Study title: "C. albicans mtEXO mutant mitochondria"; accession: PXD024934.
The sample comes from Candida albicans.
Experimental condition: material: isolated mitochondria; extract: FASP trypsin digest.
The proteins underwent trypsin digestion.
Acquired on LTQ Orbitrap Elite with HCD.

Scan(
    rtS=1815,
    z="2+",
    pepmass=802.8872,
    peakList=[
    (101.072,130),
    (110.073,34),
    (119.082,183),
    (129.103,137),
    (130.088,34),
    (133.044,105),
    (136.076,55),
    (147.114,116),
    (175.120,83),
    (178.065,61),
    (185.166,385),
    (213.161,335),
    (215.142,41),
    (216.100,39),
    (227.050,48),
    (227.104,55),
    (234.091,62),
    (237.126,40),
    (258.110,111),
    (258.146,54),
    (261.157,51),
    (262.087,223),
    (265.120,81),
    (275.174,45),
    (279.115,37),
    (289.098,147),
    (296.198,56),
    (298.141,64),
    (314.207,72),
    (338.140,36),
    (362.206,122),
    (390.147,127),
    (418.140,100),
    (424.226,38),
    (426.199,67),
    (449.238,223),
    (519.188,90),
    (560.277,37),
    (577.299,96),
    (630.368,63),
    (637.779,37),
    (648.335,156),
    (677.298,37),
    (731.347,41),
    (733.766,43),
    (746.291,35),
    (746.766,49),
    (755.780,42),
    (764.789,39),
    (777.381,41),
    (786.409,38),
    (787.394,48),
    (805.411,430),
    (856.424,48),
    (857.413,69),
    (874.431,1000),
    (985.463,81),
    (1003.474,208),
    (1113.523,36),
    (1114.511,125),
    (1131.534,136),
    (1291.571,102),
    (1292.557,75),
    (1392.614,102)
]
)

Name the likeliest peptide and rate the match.
VLTC[Carbamidomethyl]QEPEAQSSQK (confidence 0.99)

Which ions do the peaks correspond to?
y8 874.431 | a2 185.166 | b2 213.161 | y4 449.238 | int. TC[Carbamidomethyl] 262.087 | y9 1003.474 | y6 648.335 | int. C[Carbamidomethyl]Q 289.098 | y1-H2O 129.103 | y10 1131.534 | Imm-Q 101.072 | int. TC[Carbamidomethyl]Q 390.147 | y10-NH3 1114.511 | y3 362.206 | y1 147.114 | int. QE 258.110 | Imm-C(cam) 133.044 | y11 1291.571 | y12 1392.614 | int. C[Carbamidomethyl]QE 418.140 | y5 577.299 | int. TC[Carbamidomethyl]QE 519.188 | y9-H2O 985.463 | b3 314.207 | y8-NH3 857.413 | int. PEAQ 426.199 | int. PEA 298.141 | int. TC[Carbamidomethyl]-CO 234.091 | b3-H2O 296.198 | int. EP 227.104 | y2-NH3 258.146 | y8-H2O 856.424 | y2 275.174 | int. LT 215.142 | b6 731.347 | y7 777.381 | int. QS 216.100 | y11-NH3²⁺ 637.779 | y10-H2O 1113.523 | y1-NH3 130.088

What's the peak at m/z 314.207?
The signal at m/z 314.207 corresponds to b3, namely the first 3 residues (VLT), charge 1+.

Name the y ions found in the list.
y1, y2, y3, y4, y5, y6, y7, y8, y9, y10, y11 and y12.

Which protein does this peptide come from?
Protoheme IX farnesyltransferase, mitochondrial (CAALFM_C502040WA, A0A1D8PNE8), residues 86 to 99.